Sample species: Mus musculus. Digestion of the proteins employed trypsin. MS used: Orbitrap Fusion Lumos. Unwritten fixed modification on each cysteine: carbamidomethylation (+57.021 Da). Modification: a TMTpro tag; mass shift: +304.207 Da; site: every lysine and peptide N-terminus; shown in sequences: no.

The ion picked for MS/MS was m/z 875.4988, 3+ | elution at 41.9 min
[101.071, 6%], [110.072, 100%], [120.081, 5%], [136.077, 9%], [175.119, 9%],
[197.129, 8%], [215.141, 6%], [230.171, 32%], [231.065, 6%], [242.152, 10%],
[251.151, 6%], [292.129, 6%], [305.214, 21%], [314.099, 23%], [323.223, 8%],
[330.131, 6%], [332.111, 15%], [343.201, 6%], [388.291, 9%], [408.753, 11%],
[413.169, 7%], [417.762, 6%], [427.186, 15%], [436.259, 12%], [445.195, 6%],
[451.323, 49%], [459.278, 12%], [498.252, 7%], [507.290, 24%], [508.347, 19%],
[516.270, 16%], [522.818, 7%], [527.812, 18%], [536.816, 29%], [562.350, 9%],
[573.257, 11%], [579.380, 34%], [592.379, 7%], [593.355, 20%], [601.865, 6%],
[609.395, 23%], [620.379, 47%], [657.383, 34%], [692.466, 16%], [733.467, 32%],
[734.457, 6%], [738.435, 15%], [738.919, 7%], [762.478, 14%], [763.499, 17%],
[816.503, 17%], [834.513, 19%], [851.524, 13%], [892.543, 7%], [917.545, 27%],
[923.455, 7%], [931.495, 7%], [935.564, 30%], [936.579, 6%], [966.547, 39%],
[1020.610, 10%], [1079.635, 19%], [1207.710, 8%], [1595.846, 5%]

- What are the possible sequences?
  MAIITTHLQYQQEAIQK [confident]

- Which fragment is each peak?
  101.071 [imm Q], 110.072 [imm H], 136.077 [imm Y], 197.129 [internal IT-H2O], 215.141 [internal IT], 242.152 [internal LQ], 251.151 [internal HL], 292.129 [internal QY], 305.214 [intact tag], 436.259 [b_1+], 451.323 [y_1+], 507.290 [b_2+], 527.812 [b_7-H2O++], 536.816 [b_7++], 562.350 [y_2-NH3+], 579.380 [y_2+], 592.379 [a_3+], 593.355 [b_8++], 620.379 [b_3+], 657.383 [b_9++], 692.466 [y_3+], 733.467 [b_4+], 738.919 [b_10++], 763.499 [y_4+], 816.503 [b_5-H2O+], 834.513 [b_5+], 892.543 [y_5+], 917.545 [b_6-H2O+], 931.495 [b_13++], 935.564 [b_6+], 1020.610 [y_6+]